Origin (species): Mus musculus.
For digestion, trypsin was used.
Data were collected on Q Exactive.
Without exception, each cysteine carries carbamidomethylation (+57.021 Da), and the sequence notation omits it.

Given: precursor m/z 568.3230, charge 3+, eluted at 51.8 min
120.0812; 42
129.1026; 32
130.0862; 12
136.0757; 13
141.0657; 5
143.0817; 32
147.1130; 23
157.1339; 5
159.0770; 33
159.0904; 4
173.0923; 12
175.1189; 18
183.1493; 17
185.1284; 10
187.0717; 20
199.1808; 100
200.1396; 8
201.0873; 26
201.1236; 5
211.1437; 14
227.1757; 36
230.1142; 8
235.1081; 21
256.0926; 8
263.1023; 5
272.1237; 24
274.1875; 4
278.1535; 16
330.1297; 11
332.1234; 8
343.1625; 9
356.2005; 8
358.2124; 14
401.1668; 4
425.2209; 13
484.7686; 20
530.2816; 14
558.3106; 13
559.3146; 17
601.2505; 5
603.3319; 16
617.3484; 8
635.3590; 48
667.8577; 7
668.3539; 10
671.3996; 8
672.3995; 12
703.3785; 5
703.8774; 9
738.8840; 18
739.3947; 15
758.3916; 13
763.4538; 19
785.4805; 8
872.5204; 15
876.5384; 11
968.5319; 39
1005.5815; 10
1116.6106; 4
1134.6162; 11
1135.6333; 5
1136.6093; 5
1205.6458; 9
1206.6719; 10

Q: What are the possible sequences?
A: LLAAEAEELKPLFMK
Certainty: high, 99%
Not ruled out: none

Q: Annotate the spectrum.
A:
120.0812 → Imm-F
129.1026 → y1-H2O
130.0862 → y1-NH3
147.1130 → y1
199.1808 → a2
227.1757 → b2
272.1237 → int. AAE
278.1535 → y2
330.1297 → int. EAE
343.1625 → int. AAEA
358.2124 → int. PLF
401.1668 → int. AEAE
425.2209 → y3
603.3319 → y10++
635.3590 → y5
667.8577 → y11++
668.3539 → y11++ iso1
703.3785 → y12++
738.8840 → y13++
763.4538 → y6
876.5384 → y7
1005.5815 → y8
1116.6106 → y9-H2O
1134.6162 → y9

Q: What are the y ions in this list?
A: y1, y2, y3, y5, y6, y7, y8, y9, y10, y11, y12 and y13.

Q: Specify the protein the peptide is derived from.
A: Sterol O-acyltransferase 1 (Soat1, Q61263), residues 43 to 57.

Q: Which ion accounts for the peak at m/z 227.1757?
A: The ion observed at m/z 227.1757 is b2. It represents the first 2 residues (LL), charge 1+.